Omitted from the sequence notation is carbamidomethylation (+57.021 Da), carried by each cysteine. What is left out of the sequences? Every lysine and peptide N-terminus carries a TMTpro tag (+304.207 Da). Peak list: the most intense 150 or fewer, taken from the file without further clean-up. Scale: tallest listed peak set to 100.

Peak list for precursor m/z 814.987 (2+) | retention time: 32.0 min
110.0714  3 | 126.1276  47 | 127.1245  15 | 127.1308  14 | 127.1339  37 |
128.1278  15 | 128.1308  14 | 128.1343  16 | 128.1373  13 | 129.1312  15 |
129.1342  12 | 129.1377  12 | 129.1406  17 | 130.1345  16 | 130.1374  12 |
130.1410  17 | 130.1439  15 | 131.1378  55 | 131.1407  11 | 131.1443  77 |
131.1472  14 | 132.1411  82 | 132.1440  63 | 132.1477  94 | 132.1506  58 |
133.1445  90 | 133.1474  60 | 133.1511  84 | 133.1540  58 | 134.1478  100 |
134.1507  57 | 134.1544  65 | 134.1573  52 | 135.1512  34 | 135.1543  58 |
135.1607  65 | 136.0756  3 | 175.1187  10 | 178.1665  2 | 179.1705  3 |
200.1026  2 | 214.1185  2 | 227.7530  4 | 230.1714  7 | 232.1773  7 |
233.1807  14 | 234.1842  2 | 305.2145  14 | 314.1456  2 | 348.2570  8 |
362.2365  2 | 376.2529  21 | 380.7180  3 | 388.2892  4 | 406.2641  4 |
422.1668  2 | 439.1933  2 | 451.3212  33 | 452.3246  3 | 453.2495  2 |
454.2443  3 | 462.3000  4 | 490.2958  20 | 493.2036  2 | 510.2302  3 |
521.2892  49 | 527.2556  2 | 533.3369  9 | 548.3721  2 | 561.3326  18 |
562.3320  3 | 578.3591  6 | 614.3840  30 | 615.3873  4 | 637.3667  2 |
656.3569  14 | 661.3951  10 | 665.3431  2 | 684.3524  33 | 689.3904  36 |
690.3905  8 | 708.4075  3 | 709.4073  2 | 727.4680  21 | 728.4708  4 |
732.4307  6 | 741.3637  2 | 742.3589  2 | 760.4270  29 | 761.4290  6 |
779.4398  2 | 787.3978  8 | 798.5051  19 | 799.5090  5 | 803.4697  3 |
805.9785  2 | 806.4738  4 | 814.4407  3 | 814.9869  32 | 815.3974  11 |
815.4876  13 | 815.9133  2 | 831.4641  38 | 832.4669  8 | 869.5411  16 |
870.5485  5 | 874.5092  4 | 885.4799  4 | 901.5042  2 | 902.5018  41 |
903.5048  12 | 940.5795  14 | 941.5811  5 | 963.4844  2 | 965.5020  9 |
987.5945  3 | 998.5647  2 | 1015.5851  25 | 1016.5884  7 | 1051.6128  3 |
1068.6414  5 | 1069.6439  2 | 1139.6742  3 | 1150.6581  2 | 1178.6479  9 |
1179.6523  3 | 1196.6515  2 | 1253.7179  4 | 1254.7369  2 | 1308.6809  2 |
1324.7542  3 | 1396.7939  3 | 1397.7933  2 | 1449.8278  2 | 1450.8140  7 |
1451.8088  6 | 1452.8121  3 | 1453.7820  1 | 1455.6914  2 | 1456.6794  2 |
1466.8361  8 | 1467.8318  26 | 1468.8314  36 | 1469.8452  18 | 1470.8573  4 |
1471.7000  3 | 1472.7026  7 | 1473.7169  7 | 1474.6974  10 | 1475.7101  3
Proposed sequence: ANAQAAALYK
How sure: 99%
Close rivals: none in contention
Mods: only the fixed ones | Molecular formula: C61[13C]14H123N15[15N]4O20 | Monoisotopic mass: 1627.9543 Da | Matched intensity: 84% | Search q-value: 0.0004 | Species: Homo sapiens
Identified fragments: 126.1276 [tag reporter], 127.1245 [tag reporter], 127.1308 [tag reporter], 127.1339 [tag reporter], 128.1278 [tag reporter], 128.1308 [tag reporter], 128.1343 [tag reporter], 128.1373 [tag reporter], 129.1312 [tag reporter], 129.1342 [tag reporter], 129.1377 [tag reporter], 129.1406 [tag reporter], 130.1345 [tag reporter], 130.1374 [tag reporter], 130.1410 [tag reporter], 130.1439 [tag reporter], 131.1378 [tag reporter], 131.1407 [tag reporter], 131.1443 [tag reporter], 131.1472 [tag reporter], 132.1411 [tag reporter], 132.1440 [tag reporter], 132.1477 [tag reporter], 132.1506 [tag reporter], 133.1445 [tag reporter], 133.1474 [tag reporter], 133.1511 [tag reporter], 133.1540 [tag reporter], 134.1478 [tag reporter], 134.1507 [tag reporter], 134.1544 [tag reporter], 134.1573 [tag reporter], 135.1512 [tag reporter], 135.1543 [tag reporter], 135.1607 [tag reporter], 136.0756 [Y immonium], 200.1026 [AQ internal], 214.1185 [AAA internal], 305.2145 [cleaved tag], 314.1456 [NAQ internal], 348.2570 [a1], 376.2529 [b1], 451.3212 [y1], 452.3246 [y1 13C], 462.3000 [a2], 490.2958 [b2], 533.3369 [a3], 561.3326 [b3], 562.3320 [b3 13C], 614.3840 [y2], 615.3873 [y2 13C], 661.3951 [a4], 689.3904 [b4], 690.3905 [b4 13C], 727.4680 [y3], 728.4708 [y3 13C], 732.4307 [a5], 760.4270 [b5], 761.4290 [b5 13C], 798.5051 [y4], 799.5090 [y4 13C], 803.4697 [a6], 805.9785 [prec-18^2], 806.4738 [prec-17^2], 814.9869 [prec^2], 815.4876 [prec^2 13C], 831.4641 [b6], 832.4669 [b6 13C], 869.5411 [y5], 870.5485 [y5 13C], 874.5092 [a7], 885.4799 [b7-17], 902.5018 [b7], 903.5048 [b7 13C], 940.5795 [y6], 941.5811 [y6 13C], 987.5945 [a8], 998.5647 [b8-17], 1015.5851 [b8], 1016.5884 [b8 13C], 1051.6128 [y7-17], 1068.6414 [y7], 1069.6439 [y7 13C], 1139.6742 [y8], 1150.6581 [a9], 1178.6479 [b9], 1179.6523 [b9 13C], 1253.7179 [y9]

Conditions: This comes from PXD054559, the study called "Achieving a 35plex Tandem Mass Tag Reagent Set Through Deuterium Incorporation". Sample species: Homo sapiens. Sample conditions: material: cells. Proteolysis was carried out with trypsin. Fragmentation technique: HCD.